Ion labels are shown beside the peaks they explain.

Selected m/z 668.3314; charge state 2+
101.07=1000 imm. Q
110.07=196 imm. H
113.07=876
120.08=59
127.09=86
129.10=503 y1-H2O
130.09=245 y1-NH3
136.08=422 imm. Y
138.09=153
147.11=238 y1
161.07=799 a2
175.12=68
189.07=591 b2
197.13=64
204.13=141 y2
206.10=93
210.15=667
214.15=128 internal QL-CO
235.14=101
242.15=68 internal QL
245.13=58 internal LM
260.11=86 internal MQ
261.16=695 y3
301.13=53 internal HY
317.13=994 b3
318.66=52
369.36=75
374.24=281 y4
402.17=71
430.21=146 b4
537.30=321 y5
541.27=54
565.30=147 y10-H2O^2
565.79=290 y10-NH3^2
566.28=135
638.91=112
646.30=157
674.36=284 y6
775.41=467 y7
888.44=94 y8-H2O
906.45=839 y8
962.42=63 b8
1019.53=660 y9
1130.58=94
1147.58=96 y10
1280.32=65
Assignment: GMQLMTHYLGGK
Reliability: almost certain, 99%
Mods: none
Chemical formula: C58H94N16O16S2
Monoisotopic mass: 1334.6475 Da
Precursor mass error: +0.5 ppm
Intensity explained: 77%
Backbone bonds with an ion: 10 of 11
From protein: GMP synthase [glutamine-hydrolyzing] (guaA, P29727)
Residues: 87-98
Protein's organism: Bacillus subtilis
Stretches of unproven order: G1-M2

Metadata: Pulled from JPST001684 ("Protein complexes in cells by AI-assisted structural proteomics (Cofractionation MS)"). Taxonomy: Bacillus subtilis subsp. subtilis str. 168. Sample details: strain: 168. The sample was digested using trypsin. Data acquired on Q Exactive.